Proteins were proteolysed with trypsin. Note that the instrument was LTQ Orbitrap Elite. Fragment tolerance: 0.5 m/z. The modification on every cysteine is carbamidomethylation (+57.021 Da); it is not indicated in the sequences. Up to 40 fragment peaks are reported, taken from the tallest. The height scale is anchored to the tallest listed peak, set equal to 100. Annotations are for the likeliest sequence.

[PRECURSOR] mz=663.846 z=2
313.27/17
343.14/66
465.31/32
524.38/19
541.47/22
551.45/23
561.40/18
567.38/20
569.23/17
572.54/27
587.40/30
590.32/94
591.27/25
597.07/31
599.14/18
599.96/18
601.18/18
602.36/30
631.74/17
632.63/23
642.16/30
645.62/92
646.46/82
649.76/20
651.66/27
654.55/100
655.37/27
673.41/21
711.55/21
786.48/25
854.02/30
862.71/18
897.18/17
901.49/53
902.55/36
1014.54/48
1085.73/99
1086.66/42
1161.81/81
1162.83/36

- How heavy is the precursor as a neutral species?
  1325.677 Da. Working: subtract the proton mass 1.00728 from the m/z, then multiply by 2.

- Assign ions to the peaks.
  b(3) at 313.27; y(3) at 465.31; b(5)-NH3 at 524.38; b(5) at 541.47; y(4) at 602.36; b(6) at 654.55; b(6)+i at 655.37; y(5) at 673.41; y(6) at 786.48; y(7) at 901.49; y(7)+i at 902.55; y(8) at 1014.54; y(9) at 1085.73; y(9)+i at 1086.66; b(10) at 1161.81; b(10)+i at 1162.83

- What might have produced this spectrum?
  LQALDLAHWLM(+15.99)
Confidence in the match: very likely
Lower-ranked matches: LQALDLAHW(+15.99)LM - long shot
Too few site-determining ions to place the modification firmly.

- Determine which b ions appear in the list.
  b3, b5, b6 and b10.

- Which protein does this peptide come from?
  Calcium-transporting ATPase (ATP2A1, A0A8D1AY45), residues 958 to 968; number of other genes with the same peptide: 4.

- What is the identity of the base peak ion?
  That's b(6) at m/z 654.55, in other words the first 6 residues (LQALDL), charge 1+.